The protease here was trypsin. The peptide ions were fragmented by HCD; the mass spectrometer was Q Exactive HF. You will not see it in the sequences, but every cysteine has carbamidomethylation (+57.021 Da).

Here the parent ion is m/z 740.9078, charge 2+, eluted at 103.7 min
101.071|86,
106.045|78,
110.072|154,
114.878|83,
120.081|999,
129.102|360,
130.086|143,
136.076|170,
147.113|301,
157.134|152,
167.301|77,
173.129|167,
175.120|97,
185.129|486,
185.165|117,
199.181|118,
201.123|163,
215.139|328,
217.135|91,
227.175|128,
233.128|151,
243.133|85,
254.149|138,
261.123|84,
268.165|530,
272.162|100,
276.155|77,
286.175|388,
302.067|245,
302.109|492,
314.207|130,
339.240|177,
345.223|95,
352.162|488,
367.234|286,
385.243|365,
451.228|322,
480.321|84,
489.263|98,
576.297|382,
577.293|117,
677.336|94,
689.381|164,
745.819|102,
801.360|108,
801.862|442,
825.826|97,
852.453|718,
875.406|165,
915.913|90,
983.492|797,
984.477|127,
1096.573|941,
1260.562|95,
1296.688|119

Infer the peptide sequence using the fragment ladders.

The precursor sits at m/z 740.9078 with charge 2+, so the neutral mass is 1479.801 Da.

y series, C-terminal residue first, counted from water plus a proton (19.018):
y1 147.113: +128.095 = K
y2 276.155: +129.042 = E
y4 489.263: +213.108 = a gap consistent with G + R, or N + V
y5 576.297: +87.034 = S
y6 689.381: +113.084 = L/I
y7 852.453: +163.072 = Y
y8 983.492: +131.039 = M
y9 1096.573: +113.081 = L/I
y11 1296.688: +200.115 = a gap consistent with L/I + S, or T + V
What is left from the last y ion to MH+: 184.12 = a gap consistent with A + L/I

b ions read from the N-terminal end; the starting point is a proton (1.007):
b2 185.129: +184.122 = a gap consistent with A + L/I
b3 286.175: +101.046 = T
b4 385.243: +99.068 = V

So far the sequence reads [184.122 Da]TVLMYLS[213.108 Da]EK, with masses in place of the unread parts. L = Leu or Ile.

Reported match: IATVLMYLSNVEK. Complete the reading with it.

184.122: IA, 184.121 by calculation
213.108: NV, 213.111 by calculation
The peptide's calculated mass is 1479.801 Da.

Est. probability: 99%
Peak assignments:
1096.573 → y9
983.492 → y8
852.453 → y7
268.165 → b3-H2O
185.129 → b2
286.175 → b3
576.297 → y5
385.243 → b4
129.102 → y1-H2O
147.113 → y1
367.234 → b4-H2O
136.076 → Imm-Y
173.129 → TV-CO internal
689.381 → y6
201.123 → TV internal
157.134 → a2
130.086 → y1-NH3
254.149 → ATV-H2O internal
314.207 → TVL internal
1296.688 → y11
272.162 → ATV internal
489.263 → y4
480.321 → b5-H2O
276.155 → y2